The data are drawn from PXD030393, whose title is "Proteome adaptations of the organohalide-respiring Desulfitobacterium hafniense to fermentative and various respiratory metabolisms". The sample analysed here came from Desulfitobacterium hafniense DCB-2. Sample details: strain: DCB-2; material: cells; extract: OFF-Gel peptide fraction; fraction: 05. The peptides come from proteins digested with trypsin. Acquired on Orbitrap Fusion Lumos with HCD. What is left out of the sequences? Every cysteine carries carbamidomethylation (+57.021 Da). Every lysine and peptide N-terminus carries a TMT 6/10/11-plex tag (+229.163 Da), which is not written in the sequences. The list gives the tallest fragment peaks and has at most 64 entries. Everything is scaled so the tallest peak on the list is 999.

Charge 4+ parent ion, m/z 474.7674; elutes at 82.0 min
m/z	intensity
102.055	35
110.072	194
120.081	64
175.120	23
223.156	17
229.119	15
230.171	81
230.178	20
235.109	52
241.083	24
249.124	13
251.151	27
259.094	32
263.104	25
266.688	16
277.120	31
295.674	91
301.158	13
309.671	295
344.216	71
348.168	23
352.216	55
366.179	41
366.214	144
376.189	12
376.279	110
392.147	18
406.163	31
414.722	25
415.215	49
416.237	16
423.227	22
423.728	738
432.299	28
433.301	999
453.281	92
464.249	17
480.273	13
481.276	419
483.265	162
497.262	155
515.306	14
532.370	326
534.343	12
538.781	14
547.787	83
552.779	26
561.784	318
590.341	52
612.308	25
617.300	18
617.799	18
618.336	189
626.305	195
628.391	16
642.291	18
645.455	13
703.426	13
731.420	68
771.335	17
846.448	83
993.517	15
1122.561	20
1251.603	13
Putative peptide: NHHLDFEEIVGK
Assignment confidence: confident
Mods: only the fixed ones
Monoisotopic mass: 1895.0307 Da
Precursor error: +5.2 ppm
Matched intensity: 89%
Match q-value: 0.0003
Protein's organism: Desulfitobacterium hafniense
Observed mass: 1895.040 Da
Assigned peaks: {"102.055": "imm E", "110.072": "imm H", "120.081": "imm F", "223.156": "internal HL-CO", "229.119": "internal LD", "230.171": "tag ion", "235.109": "internal DF-CO", "241.083": "internal EE-H2O", "249.124": "internal FE-CO", "251.151": "internal HL", "259.094": "internal EE", "263.104": "internal DF", "266.688": "y3²⁺", "277.120": "internal FE", "301.158": "b3-NH3²⁺", "309.671": "b3²⁺", "344.216": "b1", "366.179": "internal HLD", "366.214": "b4²⁺", "376.189": "internal LDF", "376.279": "y1", "392.147": "internal DFE", "406.163": "internal FEE", "414.722": "b5-H2O²⁺", "415.215": "b5-NH3²⁺", "423.728": "b5²⁺", "433.301": "y2", "453.281": "a2", "464.249": "b2-NH3", "481.276": "b2", "497.262": "b6²⁺", "532.370": "y3", "552.779": "b7-H2O²⁺", "561.784": "b7²⁺", "590.341": "a3", "617.300": "b8-H2O²⁺", "617.799": "b8-NH3²⁺", "618.336": "b3", "626.305": "b8²⁺", "645.455": "y4", "703.426": "a4", "731.420": "b4", "846.448": "b5", "993.517": "b6", "1122.561": "b7", "1251.603": "b8"}